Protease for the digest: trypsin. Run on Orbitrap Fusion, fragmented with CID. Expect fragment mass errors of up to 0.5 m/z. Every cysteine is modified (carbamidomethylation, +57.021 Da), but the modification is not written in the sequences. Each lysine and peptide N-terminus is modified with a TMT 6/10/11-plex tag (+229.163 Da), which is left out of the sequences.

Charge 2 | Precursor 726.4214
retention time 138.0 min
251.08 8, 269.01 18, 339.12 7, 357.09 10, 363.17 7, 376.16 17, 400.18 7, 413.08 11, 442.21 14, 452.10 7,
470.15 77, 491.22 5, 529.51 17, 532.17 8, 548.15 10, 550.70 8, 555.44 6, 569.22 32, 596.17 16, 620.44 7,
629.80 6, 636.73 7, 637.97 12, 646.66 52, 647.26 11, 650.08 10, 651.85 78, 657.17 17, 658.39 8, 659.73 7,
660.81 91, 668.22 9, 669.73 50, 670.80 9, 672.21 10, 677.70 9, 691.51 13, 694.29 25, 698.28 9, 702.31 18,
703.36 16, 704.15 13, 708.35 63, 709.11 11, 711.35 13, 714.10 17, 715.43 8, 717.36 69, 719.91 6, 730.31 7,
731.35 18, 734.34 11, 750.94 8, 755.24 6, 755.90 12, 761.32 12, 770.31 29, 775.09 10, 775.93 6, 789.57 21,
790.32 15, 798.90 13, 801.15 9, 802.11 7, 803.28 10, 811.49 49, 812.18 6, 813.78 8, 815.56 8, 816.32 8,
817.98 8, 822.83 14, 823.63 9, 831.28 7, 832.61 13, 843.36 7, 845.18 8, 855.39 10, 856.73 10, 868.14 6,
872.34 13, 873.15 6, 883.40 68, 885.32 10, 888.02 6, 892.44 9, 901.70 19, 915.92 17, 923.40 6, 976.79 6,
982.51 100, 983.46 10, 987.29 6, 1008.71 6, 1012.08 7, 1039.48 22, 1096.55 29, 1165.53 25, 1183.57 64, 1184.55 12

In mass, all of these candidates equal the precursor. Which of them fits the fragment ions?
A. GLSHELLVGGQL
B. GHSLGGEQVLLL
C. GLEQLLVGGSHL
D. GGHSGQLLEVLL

C, which is GLEQLLVGGSHL. In terms of matched b and y ions, the counts are 3 for A, 4 for B, 16 for C and 2 for D.

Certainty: confident, 99%
Annotation: 269.01: y(2), 413.08: y(4), 470.15: y(5), 569.22: y(6), 923.40: y(9), 1165.53: y(11), 400.18: b(2), 657.17: b(4), 770.31: b(5), 883.40: b(6), 982.51: b(7), 1039.48: b(8), 1096.55: b(9), 1183.57: b(10), 660.81: b(11)(2+), 251.08: y(2)-18, 452.10: y(5)-18, 717.36: parent-18(2+), 983.46: b(7) isotope, 1184.55: b(10) isotope